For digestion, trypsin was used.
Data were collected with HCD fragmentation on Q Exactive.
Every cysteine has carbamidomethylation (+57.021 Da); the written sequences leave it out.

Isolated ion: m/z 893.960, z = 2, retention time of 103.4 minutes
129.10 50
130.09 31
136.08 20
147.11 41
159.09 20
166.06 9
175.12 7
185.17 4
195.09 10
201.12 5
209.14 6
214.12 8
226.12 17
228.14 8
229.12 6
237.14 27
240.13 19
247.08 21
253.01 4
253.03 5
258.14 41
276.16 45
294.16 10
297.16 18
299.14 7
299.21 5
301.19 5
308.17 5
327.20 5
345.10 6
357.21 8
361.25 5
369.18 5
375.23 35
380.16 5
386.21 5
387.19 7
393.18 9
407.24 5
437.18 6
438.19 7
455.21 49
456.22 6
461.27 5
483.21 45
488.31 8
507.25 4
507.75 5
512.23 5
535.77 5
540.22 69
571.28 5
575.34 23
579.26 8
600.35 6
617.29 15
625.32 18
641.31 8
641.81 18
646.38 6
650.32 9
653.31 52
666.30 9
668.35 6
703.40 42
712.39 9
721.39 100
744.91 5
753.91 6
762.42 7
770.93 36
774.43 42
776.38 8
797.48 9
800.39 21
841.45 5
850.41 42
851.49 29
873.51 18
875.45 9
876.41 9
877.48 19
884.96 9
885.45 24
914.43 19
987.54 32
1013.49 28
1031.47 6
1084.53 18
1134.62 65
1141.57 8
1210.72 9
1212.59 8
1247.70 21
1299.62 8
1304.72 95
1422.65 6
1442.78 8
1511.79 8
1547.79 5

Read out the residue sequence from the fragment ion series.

Taking the precursor at m/z 893.960 with its charge of 2+, we get a neutral mass of 1785.905 Da.

y ladder from the C-terminus, baseline water + proton = 19.018:
y1 147.11: +128.09 = K
y2 276.16: +129.05 = E
y3 375.23: +99.07 = V
y4 488.31: +113.08 = L/I
y5 575.34: +87.03 = S
y6 646.38: +71.04 = A
y7 703.40: +57.02 = G
y8 774.43: +71.03 = A
y9 873.51: +99.08 = V
y10 987.54: +114.03 = N
y11 1134.62: +147.08 = F
y12 1247.70: +113.08 = L/I
y13 1304.72: +57.02 = G
Gap from the last y ion to MH+: 482.19 = an open gap

b series, read from the N-terminus, starting from a proton (1.007):
b2 247.08: +246.07 = a gap that could be D + M
b4 483.21: +236.13 = a gap that could be H + V
b5 540.22: +57.01 = G
b6 653.31: +113.09 = L/I
b7 800.39: +147.08 = F
b8 914.43: +114.04 = N
b9 1013.49: +99.06 = V
b10 1084.53: +71.04 = A
b11 1141.57: +57.04 = G
b12 1212.59: +71.02 = A
b13 1299.62: +87.03 = S
b15 1511.79: +212.17 = a gap that could be L/I + V
Step from the last b ion to MH+ less water: 257.11 = a gap that could be A + W, or E + Q

These steps get as far as [246.07][236.13]GLFNVAGASLVEK, leaving the gaps open. L = Leu or Ile.

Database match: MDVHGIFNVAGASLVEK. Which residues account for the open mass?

The gap of 246.07 is MD, calculated 246.067.
The gap of 236.13 is VH, calculated 236.127.
Calculated mass 1785.908 Da; observed 1785.905 Da.

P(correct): 99%
Peak identities: 147.11: y1+, 276.16: y2+, 375.23: y3+, 488.31: y4+, 575.34: y5+, 646.38: y6+, 703.40: y7+, 774.43: y8+, 873.51: y9+, 987.54: y10+, 1134.62: y11+, 1247.70: y12+, 1304.72: y13+, 721.39: y14++, 770.93: y15++, 247.08: b2+, 483.21: b4+, 540.22: b5+, 653.31: b6+, 800.39: b7+, 914.43: b8+, 1013.49: b9+, 507.25: b9++, 1084.53: b10+, 1141.57: b11+, 571.28: b11++, 1212.59: b12+, 1299.62: b13+, 650.32: b13++, 1511.79: b15+, 129.10: y1-H2O+, 130.09: y1-NH3+, 258.14: y2-H2O+, 357.21: y3-H2O+, 712.39: y14-H2O++, 762.42: y15-NH3++, 641.31: b13-H2O++, 455.21: a4+, 512.23: a5+, 625.32: a6+, 884.96: p-H2O++, 885.45: p-NH3++, 195.09: internal HG, 201.12: internal SL, 209.14: internal VH-CO, 214.12: internal NV, 228.14: internal VAG, 229.12: internal VE, 237.14: internal VH, 294.16: internal VHG, 308.17: internal HGI, 407.24: internal VHGI, 507.75: b9++ iso1